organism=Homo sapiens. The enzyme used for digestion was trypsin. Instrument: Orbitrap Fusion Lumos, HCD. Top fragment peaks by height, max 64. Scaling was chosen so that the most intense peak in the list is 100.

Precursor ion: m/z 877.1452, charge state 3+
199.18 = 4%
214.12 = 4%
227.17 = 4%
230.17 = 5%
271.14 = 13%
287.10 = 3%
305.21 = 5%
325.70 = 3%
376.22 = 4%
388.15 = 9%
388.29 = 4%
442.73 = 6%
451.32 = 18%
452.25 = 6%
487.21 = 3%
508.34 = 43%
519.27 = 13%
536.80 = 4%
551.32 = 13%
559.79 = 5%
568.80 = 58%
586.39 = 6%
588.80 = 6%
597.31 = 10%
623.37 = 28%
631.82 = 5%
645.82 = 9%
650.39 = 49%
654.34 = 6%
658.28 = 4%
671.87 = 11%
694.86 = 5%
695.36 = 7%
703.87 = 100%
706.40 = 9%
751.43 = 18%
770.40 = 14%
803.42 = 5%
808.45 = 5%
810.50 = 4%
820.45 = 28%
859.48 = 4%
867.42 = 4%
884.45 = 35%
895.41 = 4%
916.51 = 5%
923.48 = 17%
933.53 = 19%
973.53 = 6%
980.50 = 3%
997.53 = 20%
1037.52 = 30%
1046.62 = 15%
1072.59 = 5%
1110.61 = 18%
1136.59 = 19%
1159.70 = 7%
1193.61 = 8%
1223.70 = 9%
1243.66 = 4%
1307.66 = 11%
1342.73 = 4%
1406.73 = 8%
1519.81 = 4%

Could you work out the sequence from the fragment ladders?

The precursor ion at m/z 877.1452 carries charge 3+, so its neutral mass is 2628.414 Da.

From the C-terminus, the y series, with water plus one proton (19.018) as its origin:
y1 451.32: +432.30 = K(+304.21)
y2 508.34: +57.02 = G
y3 623.37: +115.03 = D
y4 770.40: +147.03 = M(+15.99)
y5 884.45: +114.05 = N
y6 997.53: +113.08 = L/I
y7 1110.61: +113.08 = L/I
y8 1223.70: +113.09 = L/I
From the last y ion up to MH+: 1405.72 = a gap, left open

b series | from N-terminus | start H+ (1.007):
b1 452.25: +451.24 = M(+15.99) with the terminal +304.21
b2 551.32: +99.07 = V
b3 650.39: +99.07 = V
b4 751.43: +101.04 = T
b5 808.45: +57.02 = G
b6 923.48: +115.03 = D
b7 1037.52: +114.04 = N
b8 1136.59: +99.07 = V
b9 1193.61: +57.02 = G
b10 1307.66: +114.05 = N
b11 1406.73: +99.07 = V
b12 1519.81: +113.08 = L/I

The assignment is [+304.2071]-M[+15.9949]VVTGDNVGNVILLNM[+15.9949]DGK[+304.2071], and calculation gives its mass as 2628.411 Da. Note that the steps do not separate L from I.

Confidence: 0.99
Peak identities:
ion	m/z
b3	650.39
y2	508.34
y5	884.45
b7	1037.52
y5-CH4SO	820.45
y3	623.37
y6	997.53
y6-CH4SO	933.53
b8	1136.59
y7	1110.61
b4	751.43
y1	451.32
b6	923.48
y7-CH4SO	1046.62
y4	770.40
b2	551.32
int(NVG)	271.14
b10	1307.66
int(TGDN)	388.15
y8	1223.70
y4-CH4SO	706.40
b9	1193.61
b11	1406.73
y8-CH4SO	1159.70
b1	452.25
b3-CH4SO	586.39
b7-CH4SO	973.53
y5++	442.73
b5	808.45
b8-CH4SO	1072.59
tag ion	305.21
b6-CH4SO	859.48
b10-CH4SO	1243.66
int(IL)	227.17
y5-NH3	867.42
int(IL-CO)	199.18
int(NV)	214.12
b12	1519.81
b11-CH4SO	1342.73
y6-NH3	980.50
int(GDN)	287.10